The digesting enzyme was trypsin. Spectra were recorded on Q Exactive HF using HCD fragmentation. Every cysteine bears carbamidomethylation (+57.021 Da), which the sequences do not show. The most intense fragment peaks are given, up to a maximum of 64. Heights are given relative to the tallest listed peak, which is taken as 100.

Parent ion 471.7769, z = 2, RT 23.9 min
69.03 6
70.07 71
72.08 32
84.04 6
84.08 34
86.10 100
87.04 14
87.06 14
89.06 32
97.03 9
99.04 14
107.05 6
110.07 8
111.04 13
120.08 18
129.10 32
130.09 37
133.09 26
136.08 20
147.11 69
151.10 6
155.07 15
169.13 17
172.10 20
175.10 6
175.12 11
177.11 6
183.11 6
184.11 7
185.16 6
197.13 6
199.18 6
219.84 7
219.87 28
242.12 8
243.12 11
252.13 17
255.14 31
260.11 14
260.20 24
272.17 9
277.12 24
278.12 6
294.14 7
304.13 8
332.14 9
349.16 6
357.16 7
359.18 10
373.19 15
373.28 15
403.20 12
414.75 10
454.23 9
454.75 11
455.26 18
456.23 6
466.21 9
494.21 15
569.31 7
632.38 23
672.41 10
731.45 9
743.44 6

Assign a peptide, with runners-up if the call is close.
1. NPVCVLIK	99%

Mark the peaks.
147.11 y1 +K
260.20 y2 +I
373.28 y3 +L
632.38 y5 +CV
731.45 y6 +V
414.75 y7^2 +P
129.10 y1-H2O
130.09 y1-NH3
294.14 b3-NH3
87.06 a1
184.11 a2
357.16 internal-PVC
359.18 internal-VCV
373.19 internal-CVL
456.23 internal-PVCV
569.31 internal-PVCVL
70.07 P immonium
72.08 V immonium
84.08 K-NH3 immonium
86.10 L/I immonium

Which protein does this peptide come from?
VPS13 domain-containing protein, putative (PF3D7_1346400, C0H5H6), residues 75 to 82.

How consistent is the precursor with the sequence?
Error in ppm: +2.6 (calculated m/z 471.7757).